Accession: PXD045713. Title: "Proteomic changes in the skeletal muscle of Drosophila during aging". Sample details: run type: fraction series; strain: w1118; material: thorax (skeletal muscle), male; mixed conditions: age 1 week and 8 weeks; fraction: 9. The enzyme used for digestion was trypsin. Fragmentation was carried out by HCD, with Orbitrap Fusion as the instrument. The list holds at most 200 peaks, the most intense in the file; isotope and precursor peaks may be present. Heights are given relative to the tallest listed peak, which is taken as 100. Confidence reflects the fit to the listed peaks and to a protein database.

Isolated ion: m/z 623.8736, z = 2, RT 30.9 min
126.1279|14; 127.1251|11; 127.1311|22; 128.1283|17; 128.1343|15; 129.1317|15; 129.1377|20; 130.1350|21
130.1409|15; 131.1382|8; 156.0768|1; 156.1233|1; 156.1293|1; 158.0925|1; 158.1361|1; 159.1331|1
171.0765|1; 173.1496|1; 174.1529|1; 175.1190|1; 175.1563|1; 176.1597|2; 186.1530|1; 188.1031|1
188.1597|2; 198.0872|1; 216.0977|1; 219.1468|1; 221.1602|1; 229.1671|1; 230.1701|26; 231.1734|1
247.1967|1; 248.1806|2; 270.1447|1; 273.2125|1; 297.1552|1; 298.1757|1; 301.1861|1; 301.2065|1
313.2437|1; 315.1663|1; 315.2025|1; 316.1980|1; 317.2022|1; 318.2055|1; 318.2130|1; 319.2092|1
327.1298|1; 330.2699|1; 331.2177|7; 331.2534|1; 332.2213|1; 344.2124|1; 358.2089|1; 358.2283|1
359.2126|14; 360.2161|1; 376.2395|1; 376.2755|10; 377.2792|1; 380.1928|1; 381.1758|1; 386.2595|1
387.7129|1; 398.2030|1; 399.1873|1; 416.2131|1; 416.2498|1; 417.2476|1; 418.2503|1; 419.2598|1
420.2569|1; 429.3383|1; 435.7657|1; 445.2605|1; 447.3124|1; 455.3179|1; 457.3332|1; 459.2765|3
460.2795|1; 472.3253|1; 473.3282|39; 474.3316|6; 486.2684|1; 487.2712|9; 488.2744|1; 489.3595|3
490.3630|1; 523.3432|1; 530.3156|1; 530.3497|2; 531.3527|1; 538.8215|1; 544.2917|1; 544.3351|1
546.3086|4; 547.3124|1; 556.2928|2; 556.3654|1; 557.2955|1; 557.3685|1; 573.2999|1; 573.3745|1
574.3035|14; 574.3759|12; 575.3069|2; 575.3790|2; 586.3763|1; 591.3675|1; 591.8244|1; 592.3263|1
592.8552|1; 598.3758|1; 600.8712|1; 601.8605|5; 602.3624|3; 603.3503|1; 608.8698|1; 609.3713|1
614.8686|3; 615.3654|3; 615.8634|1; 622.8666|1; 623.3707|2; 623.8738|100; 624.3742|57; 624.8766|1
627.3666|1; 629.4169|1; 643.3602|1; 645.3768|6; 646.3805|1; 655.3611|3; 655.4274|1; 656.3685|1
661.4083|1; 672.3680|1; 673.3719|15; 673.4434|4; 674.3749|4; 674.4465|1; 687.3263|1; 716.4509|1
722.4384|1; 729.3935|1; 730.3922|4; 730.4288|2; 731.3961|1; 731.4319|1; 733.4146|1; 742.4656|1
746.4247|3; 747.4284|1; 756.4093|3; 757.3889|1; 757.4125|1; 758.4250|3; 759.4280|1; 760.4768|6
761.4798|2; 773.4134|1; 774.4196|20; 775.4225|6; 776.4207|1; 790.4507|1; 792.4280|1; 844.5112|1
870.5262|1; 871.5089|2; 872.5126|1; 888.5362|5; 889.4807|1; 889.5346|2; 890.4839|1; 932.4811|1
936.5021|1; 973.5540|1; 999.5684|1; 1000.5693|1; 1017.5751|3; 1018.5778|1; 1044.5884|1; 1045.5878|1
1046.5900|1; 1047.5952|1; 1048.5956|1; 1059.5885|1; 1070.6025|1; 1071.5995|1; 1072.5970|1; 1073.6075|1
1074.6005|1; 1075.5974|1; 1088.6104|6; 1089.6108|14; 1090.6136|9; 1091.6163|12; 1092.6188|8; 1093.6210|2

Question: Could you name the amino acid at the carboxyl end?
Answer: That is lysine (K).

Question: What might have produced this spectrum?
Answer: [TMT6plex]-EQSVTPK[TMT6plex], probability 0.99

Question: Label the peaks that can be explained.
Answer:
mz,ion
623.8738,prec++
624.3742,prec++ iso1
473.3282,y2+
230.1701,whole tag
127.1311,reporter
130.1350,reporter
129.1377,reporter
774.4196,b5+
128.1283,reporter
129.1317,reporter
130.1409,reporter
673.3719,b4+
128.1343,reporter
126.1279,reporter
574.3035,b3+
359.2126,b1+
574.3759,y3+
127.1251,reporter
376.2755,y1+
487.2712,b2+
131.1382,reporter
331.2177,a1+
775.4225,b5+ iso1
645.3768,a4+
474.3316,y2+ iso1
760.4768,y5+
888.5362,y6+
546.3086,a3+
673.4434,y4+
674.3749,b4+ iso1
614.8686,prec-H2O++
756.4093,b5-H2O+
459.2765,a2+
615.3654,prec-H2O++ iso1
746.4247,a5+
655.3611,b4-H2O+
575.3069,b3+ iso1
575.3790,y3+ iso1
871.5089,y6-NH3+
761.4798,y5+ iso1
889.5346,y6+ iso1
556.2928,b3-H2O+
488.2744,b2+ iso1
231.1734,whole tag iso1
646.3805,a4+ iso1
360.2161,b1+ iso1
615.8634,prec-H2O++ iso2
556.3654,y3-H2O+
377.2792,y1+ iso1
674.4465,y4+ iso1
870.5262,y6-H2O+
624.8766,prec++ iso2
747.4284,a5+ iso1
547.3124,a3+ iso1
872.5126,y6-NH3+ iso1
332.2213,a1+ iso1
297.1552,internal QSV-H2O
656.3685,b4-H2O+ iso1
216.0977,internal QS
757.4125,b5-H2O+ iso1
460.2795,a2+ iso1
315.1663,internal QSV
742.4656,y5-H2O+
198.0872,internal QS-H2O
776.4207,b5+ iso2
455.3179,y2-H2O+
298.1757,internal VTP
557.3685,y3-H2O+ iso1
557.2955,b3-H2O+ iso1
655.4274,y4-H2O+
416.2131,internal QSVT
757.3889,b5-NH3+
188.1031,internal QS-CO
435.7657,y6-H2O++

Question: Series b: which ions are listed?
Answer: b1, b2, b3, b4 and b5.

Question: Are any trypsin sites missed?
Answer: None.